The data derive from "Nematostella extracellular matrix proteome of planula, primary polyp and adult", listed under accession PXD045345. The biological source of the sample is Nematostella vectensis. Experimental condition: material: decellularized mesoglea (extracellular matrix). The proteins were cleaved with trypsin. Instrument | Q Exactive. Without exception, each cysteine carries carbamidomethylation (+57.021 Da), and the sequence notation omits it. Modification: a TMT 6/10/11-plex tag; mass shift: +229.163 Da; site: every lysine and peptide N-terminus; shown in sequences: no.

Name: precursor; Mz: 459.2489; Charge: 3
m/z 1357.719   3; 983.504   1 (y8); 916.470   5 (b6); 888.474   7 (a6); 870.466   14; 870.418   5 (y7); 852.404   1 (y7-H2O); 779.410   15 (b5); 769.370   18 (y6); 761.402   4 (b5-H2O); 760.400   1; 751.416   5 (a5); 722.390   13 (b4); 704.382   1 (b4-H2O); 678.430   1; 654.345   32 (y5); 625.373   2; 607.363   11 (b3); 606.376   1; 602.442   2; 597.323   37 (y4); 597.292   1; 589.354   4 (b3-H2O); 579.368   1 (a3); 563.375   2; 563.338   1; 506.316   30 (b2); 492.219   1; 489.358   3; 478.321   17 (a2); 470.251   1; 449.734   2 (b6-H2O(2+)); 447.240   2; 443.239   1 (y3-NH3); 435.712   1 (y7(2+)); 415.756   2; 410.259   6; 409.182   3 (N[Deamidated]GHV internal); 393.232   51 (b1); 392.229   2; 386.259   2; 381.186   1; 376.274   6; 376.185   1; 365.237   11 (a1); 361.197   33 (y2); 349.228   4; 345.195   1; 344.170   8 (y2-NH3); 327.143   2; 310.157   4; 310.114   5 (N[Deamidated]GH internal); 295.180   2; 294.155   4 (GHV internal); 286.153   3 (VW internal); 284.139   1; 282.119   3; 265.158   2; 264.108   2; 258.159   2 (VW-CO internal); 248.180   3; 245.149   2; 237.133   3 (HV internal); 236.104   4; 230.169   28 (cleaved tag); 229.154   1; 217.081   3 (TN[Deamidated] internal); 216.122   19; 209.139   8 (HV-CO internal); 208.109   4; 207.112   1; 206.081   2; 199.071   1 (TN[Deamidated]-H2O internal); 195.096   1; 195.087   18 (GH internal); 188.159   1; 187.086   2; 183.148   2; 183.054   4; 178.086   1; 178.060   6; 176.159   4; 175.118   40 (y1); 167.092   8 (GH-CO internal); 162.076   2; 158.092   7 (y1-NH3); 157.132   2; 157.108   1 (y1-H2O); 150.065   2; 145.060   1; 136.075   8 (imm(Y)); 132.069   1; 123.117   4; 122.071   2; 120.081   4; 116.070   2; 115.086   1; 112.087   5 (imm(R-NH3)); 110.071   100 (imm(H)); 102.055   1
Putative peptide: YITN[Deamidated]GHVWR, probability 99%
Monoisotopic mass: 1374.7247 Da; Precursor mass error: +0.1 ppm; Intensity explained: 78%; Backbone bonds with an ion: 8 of 8; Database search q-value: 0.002; Neutral mass: 1374.725 Da